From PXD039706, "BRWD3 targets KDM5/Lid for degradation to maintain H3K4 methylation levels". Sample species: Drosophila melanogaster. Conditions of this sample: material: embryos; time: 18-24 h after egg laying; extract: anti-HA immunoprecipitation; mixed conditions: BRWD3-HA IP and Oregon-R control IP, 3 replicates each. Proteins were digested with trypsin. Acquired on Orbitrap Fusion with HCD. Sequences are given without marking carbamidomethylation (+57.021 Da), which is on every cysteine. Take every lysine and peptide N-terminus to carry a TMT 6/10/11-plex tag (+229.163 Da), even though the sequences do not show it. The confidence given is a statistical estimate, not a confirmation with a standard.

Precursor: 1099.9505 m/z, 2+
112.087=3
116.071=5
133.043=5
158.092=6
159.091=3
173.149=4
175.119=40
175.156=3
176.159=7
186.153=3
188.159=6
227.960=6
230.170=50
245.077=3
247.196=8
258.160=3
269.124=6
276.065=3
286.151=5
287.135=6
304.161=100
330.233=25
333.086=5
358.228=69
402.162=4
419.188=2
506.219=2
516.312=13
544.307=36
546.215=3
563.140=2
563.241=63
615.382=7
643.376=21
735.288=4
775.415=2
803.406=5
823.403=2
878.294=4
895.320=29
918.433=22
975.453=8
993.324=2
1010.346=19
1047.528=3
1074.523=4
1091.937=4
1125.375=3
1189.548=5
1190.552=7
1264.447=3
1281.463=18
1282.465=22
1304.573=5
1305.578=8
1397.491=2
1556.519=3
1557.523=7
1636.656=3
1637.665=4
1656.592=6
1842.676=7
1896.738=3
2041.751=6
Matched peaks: {"175.119": "y1", "304.161": "y2", "419.188": "y3", "506.219": "y4", "563.241": "y5", "735.288": "y7", "895.320": "y8", "1010.346": "y9", "1125.375": "y10", "1281.463": "y12", "1556.519": "y14", "358.228": "b1", "544.307": "b2", "643.376": "b3", "803.406": "b4", "918.433": "b5", "975.453": "b6", "1074.523": "b7", "1189.548": "b8", "1304.573": "b9", "1636.656": "b12", "158.092": "y1-NH3", "286.151": "y2-H2O", "287.135": "y2-NH3", "402.162": "y3-NH3", "546.215": "y5-NH3", "878.294": "y8-NH3", "993.324": "y9-NH3", "1264.447": "y12-NH3", "330.233": "a1", "516.312": "a2", "615.382": "a3", "775.415": "a4", "245.077": "DE internal", "276.065": "CD internal", "333.086": "CDG internal", "112.087": "R-NH3 immonium", "133.043": "C(cam) immonium", "159.091": "W immonium", "230.170": "whole tag", "1282.465": "y12 iso1", "1637.665": "b12 iso1"}
Match: QWVCDGVDDCGDGSDER (99%)
Modified residues: only the fixed ones | Molecular formula: C84[13C]4H132N25[15N]O36S2 | Monoisotopic mass: 2197.8844 Da | Explained intensity: 85% | Residues whose order the peaks leave open: G11-D12